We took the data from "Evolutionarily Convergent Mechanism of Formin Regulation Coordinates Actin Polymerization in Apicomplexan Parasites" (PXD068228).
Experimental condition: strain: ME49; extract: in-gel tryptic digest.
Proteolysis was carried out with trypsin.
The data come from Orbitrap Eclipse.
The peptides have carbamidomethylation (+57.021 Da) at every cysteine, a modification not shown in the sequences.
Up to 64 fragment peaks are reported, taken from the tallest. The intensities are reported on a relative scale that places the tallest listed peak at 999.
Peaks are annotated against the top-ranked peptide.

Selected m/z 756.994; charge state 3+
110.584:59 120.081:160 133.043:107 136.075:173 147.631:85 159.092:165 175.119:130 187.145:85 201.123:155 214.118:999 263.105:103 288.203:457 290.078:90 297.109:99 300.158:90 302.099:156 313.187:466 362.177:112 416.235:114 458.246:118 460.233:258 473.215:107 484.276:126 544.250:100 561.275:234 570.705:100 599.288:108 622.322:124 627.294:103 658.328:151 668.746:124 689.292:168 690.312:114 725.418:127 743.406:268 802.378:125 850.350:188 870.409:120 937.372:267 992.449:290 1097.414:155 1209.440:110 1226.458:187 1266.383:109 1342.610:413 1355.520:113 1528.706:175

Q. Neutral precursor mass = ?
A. 2267.960 Da, the result of (m/z minus 1.00728) times 3.

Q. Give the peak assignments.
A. y1 +R 175.119, y4 +GNN 460.233, y5 +T 561.275, y6 +E 690.312, y7 +C 850.350, y8 +S 937.372, y9 +C 1097.414, y10 +E 1226.458, b5 473.215, b7 +TD 689.292, b8 +I 802.378, y5-NH3 544.250, y10-NH3 1209.440, y11-H2O++ 668.746, int ILQE 484.276, immonium C(cam) 133.043

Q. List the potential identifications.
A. AACGLTDILQECSCETGNNR
Reliability: 99%